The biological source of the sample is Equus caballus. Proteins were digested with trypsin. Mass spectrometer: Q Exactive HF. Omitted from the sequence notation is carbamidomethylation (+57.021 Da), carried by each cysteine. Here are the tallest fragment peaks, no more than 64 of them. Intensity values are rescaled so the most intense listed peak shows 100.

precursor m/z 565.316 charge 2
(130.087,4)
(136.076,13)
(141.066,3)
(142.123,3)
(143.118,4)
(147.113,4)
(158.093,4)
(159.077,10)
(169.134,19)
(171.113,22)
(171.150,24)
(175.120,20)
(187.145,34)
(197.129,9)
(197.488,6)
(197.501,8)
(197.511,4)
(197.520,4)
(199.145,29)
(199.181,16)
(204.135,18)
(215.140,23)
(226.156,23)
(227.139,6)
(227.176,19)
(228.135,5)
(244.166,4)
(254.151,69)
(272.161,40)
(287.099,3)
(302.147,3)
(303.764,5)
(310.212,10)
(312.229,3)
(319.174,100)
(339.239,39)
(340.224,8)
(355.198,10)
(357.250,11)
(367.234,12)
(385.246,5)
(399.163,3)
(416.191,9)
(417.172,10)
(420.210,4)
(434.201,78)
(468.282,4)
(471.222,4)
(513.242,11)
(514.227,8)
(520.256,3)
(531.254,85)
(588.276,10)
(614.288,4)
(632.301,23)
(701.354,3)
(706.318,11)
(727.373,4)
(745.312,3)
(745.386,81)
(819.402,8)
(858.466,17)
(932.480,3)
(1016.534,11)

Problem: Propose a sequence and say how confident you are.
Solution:
1) LGTILTPN[Deamidated]GSR, probability 99%

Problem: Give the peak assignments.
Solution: 319.174 [y3] | 531.254 [y5] | 745.386 [y7] | 434.201 [y4] | 254.151 [b3-H2O] | 272.161 [b3] | 187.145 [internal TI-CO] | 632.301 [y6] | 215.140 [internal TI] | 171.113 [b2] | 175.120 [y1] | 227.176 [internal IL] | 858.466 [y8] | 199.181 [internal IL-CO] | 367.234 [b4-H2O] | 357.250 [a4] | 513.242 [y5-H2O] | 1016.534 [y10] | 417.172 [y4-NH3] | 159.077 [internal GT] | 197.129 [internal TI-H2O] | 416.191 [y4-H2O] | 514.227 [y5-NH3] | 385.246 [b4] | 158.093 [y1-NH3] | 727.373 [y7-H2O] | 244.166 [a3] | 614.288 [y6-H2O] | 143.118 [a2] | 141.066 [internal GT-H2O] | 302.147 [y3-NH3]

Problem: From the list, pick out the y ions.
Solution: y1, y3, y4, y5, y6, y7, y8 and y10.

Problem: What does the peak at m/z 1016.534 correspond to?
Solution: m/z 1016.534 is identified as y10, representing the last 10 residues (GTILTPNGSR), charge 1+.